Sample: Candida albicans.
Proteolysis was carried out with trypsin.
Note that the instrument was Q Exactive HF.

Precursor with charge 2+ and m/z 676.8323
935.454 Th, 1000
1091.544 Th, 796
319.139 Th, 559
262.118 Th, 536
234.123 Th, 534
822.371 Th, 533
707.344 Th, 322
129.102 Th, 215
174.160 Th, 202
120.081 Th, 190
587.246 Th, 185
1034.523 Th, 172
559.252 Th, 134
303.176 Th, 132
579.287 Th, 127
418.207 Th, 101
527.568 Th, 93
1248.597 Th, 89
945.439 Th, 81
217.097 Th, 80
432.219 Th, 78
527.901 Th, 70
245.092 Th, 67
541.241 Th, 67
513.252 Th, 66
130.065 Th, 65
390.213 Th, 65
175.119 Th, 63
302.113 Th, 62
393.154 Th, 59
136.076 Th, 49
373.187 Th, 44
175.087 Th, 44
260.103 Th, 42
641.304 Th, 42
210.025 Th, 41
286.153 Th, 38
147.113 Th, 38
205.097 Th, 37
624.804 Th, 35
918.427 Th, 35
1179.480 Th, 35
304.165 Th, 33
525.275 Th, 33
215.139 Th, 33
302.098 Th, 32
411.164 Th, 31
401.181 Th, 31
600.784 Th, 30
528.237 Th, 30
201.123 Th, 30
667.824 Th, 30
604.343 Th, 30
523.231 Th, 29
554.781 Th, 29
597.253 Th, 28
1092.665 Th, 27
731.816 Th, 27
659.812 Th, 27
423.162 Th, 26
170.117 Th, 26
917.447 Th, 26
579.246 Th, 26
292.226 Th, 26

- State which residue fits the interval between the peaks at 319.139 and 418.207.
  Subtraction gives 99.068, which matches the residue mass of valine (V) (99.068).

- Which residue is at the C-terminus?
  Arginine [R].

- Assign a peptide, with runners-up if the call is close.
  NFGVLDQFEQR
Probability: 0.99
Other possibilities: none found

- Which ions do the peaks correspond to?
  935.454 y7
1091.544 y9
319.139 b3
262.118 b2
234.123 a2
822.371 y6
707.344 y5
120.081 imm(F)
1034.523 y8
303.176 y2
579.287 y4
418.207 b4
432.219 y3
245.092 b2-NH3
390.213 a4
175.119 y1
302.113 b3-NH3
286.153 y2-NH3
205.097 internal FG
918.427 y7-NH3
304.165 internal FGV
401.181 b4-NH3
667.824 prec-H2O++
917.447 y7-H2O

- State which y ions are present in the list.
  y1, y2, y3, y4, y5, y6, y7, y8 and y9.

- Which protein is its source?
  Protein YOP1 (CAALFM_C208160CA, A0A1D8PI76), residues 21 to 31.

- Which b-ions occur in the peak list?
  b2, b3 and b4.

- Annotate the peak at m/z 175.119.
  m/z 175.119, ion y1, the last residue (R), charge 1+.